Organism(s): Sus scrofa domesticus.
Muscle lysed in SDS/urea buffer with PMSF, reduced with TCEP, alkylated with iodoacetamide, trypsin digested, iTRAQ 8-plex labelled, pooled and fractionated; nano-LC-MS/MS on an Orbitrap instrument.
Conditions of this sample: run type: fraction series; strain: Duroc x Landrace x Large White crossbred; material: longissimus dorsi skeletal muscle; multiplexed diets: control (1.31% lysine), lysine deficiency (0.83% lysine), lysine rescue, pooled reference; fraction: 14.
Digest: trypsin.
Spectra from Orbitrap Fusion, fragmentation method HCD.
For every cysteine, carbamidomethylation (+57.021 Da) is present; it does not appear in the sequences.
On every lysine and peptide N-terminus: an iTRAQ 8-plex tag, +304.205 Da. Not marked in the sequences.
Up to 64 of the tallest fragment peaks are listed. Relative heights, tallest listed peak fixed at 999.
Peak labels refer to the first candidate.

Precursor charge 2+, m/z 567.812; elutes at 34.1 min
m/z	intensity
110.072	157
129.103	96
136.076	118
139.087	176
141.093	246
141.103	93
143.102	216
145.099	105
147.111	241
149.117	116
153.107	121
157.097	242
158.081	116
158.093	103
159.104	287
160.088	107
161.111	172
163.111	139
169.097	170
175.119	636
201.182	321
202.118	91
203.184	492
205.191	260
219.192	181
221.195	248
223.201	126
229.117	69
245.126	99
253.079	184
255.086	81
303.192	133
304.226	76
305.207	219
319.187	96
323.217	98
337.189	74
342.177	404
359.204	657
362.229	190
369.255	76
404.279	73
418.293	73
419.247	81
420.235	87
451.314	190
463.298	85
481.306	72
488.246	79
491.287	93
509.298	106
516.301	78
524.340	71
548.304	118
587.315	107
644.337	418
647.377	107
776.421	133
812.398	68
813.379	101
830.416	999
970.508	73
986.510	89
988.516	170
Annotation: y1-NH3 = 158.093; y1 = 175.119; y2-NH3 = 245.126; y3-NH3 = 342.177; y3 = 359.204; a1 = 463.298; y4 = 488.246; b1 = 491.287; y5 = 587.315; y6 = 644.337; b3 = 647.377; b4 = 776.421
Best candidate: WGVEPSR
Reliability: secure
Mods: only the fixed ones
Chemical formula: C44[13C]7H79N14[15N]O14
Intensity explained: 26%
Backbone bonds with an ion: 5 of 6
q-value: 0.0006
Residues the ladder does not order: P5-S6